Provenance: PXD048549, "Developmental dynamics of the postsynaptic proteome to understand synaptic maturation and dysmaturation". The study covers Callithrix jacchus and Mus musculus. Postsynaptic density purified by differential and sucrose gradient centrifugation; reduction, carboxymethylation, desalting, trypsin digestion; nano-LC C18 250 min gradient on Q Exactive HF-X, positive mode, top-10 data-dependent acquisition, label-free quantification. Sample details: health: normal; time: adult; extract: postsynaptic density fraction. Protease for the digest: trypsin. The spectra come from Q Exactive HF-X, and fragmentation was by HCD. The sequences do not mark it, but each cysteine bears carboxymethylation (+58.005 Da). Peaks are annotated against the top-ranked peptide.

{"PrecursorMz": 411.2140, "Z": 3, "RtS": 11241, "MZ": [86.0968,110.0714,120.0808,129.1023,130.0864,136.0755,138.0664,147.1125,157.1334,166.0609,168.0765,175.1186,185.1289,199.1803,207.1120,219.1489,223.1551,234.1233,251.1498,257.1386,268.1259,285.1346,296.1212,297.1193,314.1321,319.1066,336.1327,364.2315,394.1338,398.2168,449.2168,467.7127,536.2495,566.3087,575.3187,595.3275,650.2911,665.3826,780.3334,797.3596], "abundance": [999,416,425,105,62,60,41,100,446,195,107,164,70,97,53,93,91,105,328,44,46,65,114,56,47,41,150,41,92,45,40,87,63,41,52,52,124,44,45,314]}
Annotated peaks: {"y1": 175.1186, "y2": 336.1327, "y3": 449.2168, "y4": 536.2495, "y5": 650.2911, "y6": 797.3596, "y7++": 467.7127, "b2": 185.1289, "y2-NH3": 319.1066, "y6-NH3": 780.3334, "a2": 157.1334, "internal LH-CO": 223.1551, "internal LH": 251.1498, "internal HF-CO": 257.1386, "internal HF": 285.1346, "internal LLH": 364.2315, "internal LHF": 398.2168, "immonium L/I": 86.0968, "immonium H": 110.0714, "immonium F": 120.0808}
Proposed sequence: ALLHFNSICR
Reliability: secure
Modified residues: only the fixed ones | Molecular formula: C54H86N16O15S | Monoisotopic mass: 1230.6179 Da | Observed mass: 1230.620 Da | Residues whose order the peaks leave open: A1-L2